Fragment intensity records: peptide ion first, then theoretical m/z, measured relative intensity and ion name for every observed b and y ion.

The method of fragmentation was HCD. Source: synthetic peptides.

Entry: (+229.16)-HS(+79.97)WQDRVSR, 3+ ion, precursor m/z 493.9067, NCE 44
    peak 175.1190 I=100 <y1>
    peak 184.1182 I=21 <b1^2+>
    peak 259.1639 I=81 <y4^2+>
    peak 262.1510 I=46 <y2>
    peak 316.6774 I=7 <y5^2+>
    peak 361.2194 I=76 <y3>
    peak 367.2291 I=56 <b1>
    peak 380.7067 I=8 <y6^2+>
    peak 473.7463 I=18 <y7^2+>

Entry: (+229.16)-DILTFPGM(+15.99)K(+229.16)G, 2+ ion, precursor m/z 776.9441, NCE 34
    peak 345.1971 I=100 <b1>
    peak 367.7071 I=3 <y5^2+>
    peak 433.2972 I=20 <y2>
    peak 441.2413 I=2 <y6^2+>
    peak 458.2812 I=71 <b2>
    peak 571.3653 I=53 <b3>
    peak 580.3326 I=1 <y3>
    peak 637.3541 I=2 <y4>
    peak 672.4130 I=50 <b4>
    peak 734.4068 I=31 <y5>
    peak 739.4281 I=2 <b9^2+>
    peak 819.4814 I=32 <b5>
    peak 881.4752 I=6 <y6>
    peak 916.5341 I=1 <b6>
    peak 973.5556 I=3 <b7>
    peak 982.5229 I=6 <y7>
    peak 1095.6069 I=4 <y8>
    peak 1208.6910 I=2 <y9>

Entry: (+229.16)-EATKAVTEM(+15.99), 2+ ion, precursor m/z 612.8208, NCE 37
    peak 166.0532 I=100 <y1>
    peak 295.0958 I=9 <y2>
    peak 365.7185 I=4 <b5^2+>
    peak 396.1435 I=16 <y3>
    peak 659.3926 I=32 <b4>
    peak 730.4297 I=88 <b5>
    peak 829.4981 I=45 <b6>
    peak 930.5458 I=14 <b7>
    peak 1059.5884 I=8 <b8>

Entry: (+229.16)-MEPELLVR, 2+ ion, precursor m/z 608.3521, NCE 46
    peak 175.1190 I=100 <y1>
    peak 274.1874 I=11 <y2>
    peak 361.2107 I=33 <b1>
    peak 387.2714 I=8 <y3>
    peak 490.2533 I=76 <b2>
    peak 500.3555 I=25 <y4>
    peak 587.3060 I=11 <b3>
    peak 629.3981 I=2 <y5>
    peak 716.3486 I=99 <b4>
    peak 726.4509 I=40 <y6>
    peak 829.4327 I=24 <b5>
    peak 855.4935 I=3 <y7>
    peak 942.5168 I=3 <b6>